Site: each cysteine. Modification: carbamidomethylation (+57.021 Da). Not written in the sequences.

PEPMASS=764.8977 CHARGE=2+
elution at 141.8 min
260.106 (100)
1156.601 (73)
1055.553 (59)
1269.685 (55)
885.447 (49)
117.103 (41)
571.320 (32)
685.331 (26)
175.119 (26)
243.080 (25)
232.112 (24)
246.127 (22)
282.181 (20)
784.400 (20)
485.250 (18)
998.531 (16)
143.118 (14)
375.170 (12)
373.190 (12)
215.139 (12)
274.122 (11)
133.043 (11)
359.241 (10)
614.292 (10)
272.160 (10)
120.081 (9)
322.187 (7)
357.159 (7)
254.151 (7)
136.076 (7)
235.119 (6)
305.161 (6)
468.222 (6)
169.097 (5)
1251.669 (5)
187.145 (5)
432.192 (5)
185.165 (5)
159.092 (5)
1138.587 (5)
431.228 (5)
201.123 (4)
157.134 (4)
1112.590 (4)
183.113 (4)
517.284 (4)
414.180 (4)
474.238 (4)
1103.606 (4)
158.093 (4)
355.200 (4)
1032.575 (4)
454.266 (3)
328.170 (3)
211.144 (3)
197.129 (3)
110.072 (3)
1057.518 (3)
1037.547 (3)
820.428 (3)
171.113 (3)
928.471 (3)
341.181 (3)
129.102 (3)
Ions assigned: 260.106 -> b2, 1156.601 -> y10, 1055.553 -> y9, 1269.685 -> y11, 885.447 -> y7, 685.331 -> y5, 175.119 -> y1, 232.112 -> a2, 246.127 -> int CL-28, 784.400 -> y6, 485.250 -> y3, 998.531 -> y8, 143.118 -> int GL-28, 375.170 -> int CLT, 373.190 -> b3, 215.139 -> int LT, 274.122 -> int CL, 133.043 -> imm. C(cam), 614.292 -> y4, 272.160 -> int LTG, 120.081 -> imm. F, 322.187 -> y2, 357.159 -> int CLT-18, 254.151 -> int LTG-18, 136.076 -> imm. Y, 305.161 -> y2-17, 468.222 -> y3-17, 1251.669 -> y11-18, 187.145 -> int LT-28, 432.192 -> int CLTG, 1138.587 -> y10-18, 201.123 -> int TV, 183.113 -> int TV-18, 474.238 -> b4, 158.093 -> y1-17, 197.129 -> int LT-18, 1037.547 -> y9-18, 171.113 -> int GL
Possible peptides:
1) VCLTGLTVAEYFR, 99%
Theoretical neutral mass: 1527.7756 Da
Precursor mass error: +3.5 ppm
Matched intensity: 76%
Bonds covered: 11 of 12
Protein's organism: Caenorhabditis elegans

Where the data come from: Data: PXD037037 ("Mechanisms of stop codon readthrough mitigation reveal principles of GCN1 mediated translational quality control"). Species listed for the study: Caenorhabditis elegans and Homo sapiens. The sample was digested using trypsin. MS2 spectra: HCD, acquired on Q Exactive HF.